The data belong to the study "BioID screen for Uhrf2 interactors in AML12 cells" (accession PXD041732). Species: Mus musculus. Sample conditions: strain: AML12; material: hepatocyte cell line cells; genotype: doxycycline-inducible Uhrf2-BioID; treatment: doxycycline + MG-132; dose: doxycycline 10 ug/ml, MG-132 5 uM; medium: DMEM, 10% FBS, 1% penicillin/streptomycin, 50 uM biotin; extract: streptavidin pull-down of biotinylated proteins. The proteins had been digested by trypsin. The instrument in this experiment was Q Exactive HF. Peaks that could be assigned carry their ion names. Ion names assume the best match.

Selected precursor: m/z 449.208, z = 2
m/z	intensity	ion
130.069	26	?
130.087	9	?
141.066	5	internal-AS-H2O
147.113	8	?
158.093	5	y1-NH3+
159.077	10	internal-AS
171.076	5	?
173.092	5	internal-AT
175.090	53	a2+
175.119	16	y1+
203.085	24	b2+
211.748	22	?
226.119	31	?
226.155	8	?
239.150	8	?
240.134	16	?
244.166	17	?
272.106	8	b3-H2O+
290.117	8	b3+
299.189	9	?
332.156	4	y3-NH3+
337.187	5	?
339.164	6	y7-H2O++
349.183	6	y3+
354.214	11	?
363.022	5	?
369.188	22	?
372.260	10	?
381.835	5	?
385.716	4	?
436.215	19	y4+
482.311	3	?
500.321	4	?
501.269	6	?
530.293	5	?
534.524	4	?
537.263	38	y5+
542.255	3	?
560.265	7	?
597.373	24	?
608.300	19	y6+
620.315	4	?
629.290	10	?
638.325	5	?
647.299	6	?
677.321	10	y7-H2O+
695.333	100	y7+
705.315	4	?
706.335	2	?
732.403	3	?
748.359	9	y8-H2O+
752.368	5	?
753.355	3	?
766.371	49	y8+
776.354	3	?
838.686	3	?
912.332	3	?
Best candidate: MASATSSSR
Chance of being right: 99%
Modifications: none; Elemental formula: C33H60N12O15S; Calculated mass: 896.4022 Da; Share of listed intensity explained: 54%; Backbone bonds with an ion: 7 of 8; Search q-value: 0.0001; Residues whose order the peaks leave open: none
Likely interfering peptide: RPDPATNK [z=2] - y1+ 147.113, b3+ 369.188, y5+ 530.293, b6+ 638.325, b7+ 752.368